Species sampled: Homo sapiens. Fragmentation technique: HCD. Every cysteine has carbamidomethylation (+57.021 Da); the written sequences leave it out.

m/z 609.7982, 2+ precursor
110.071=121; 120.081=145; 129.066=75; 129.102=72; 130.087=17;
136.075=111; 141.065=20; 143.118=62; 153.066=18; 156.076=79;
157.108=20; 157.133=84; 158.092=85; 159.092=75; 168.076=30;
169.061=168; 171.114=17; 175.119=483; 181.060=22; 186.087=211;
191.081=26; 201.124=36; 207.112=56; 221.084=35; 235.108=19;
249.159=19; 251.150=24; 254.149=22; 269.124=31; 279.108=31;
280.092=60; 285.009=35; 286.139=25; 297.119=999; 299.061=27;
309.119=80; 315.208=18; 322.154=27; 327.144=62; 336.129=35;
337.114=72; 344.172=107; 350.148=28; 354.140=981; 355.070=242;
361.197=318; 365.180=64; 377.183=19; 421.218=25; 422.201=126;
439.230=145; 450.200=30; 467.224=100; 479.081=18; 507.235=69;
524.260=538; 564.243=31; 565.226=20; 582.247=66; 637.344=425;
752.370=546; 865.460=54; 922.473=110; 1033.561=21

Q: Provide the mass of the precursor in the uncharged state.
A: 1217.582 Da [(m/z − 1.00728) × 2].

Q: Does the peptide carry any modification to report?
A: Yep: cyclisation to pyroglutamate on the N-terminus.

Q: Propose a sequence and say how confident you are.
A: [Gln->pyro-Glu]-QGQGLDIYWR
Chance of being right: 99%
Other possibilities: none

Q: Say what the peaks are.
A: 175.119 -> y1; 361.197 -> y2; 524.260 -> y3; 637.344 -> y4; 752.370 -> y5; 865.460 -> y6; 922.473 -> y7; 169.061 -> b2; 297.119 -> b3; 354.140 -> b4; 467.224 -> b5; 582.247 -> b6; 157.108 -> y1-H2O; 158.092 -> y1-NH3; 344.172 -> y2-NH3; 507.235 -> y3-NH3; 279.108 -> b3-H2O; 280.092 -> b3-NH3; 336.129 -> b4-H2O; 337.114 -> b4-NH3; 450.200 -> b5-NH3; 564.243 -> b6-H2O; 565.226 -> b6-NH3; 141.065 -> a2; 269.124 -> a3; 439.230 -> a5; 143.118 -> internal-GL-CO; 171.114 -> internal-GL; 186.087 -> internal-GQ; 286.139 -> internal-GLD; 322.154 -> internal-YW-CO; 350.148 -> internal-YW; 136.075 -> imm Y; 159.092 -> imm W

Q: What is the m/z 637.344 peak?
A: m/z 637.344 is due to y4, that is, the last 4 residues (IYWR), charge 1+.

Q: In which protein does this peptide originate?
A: Geranylgeranyl pyrophosphate synthase (GGPS1, O95749), residues 124 to 133.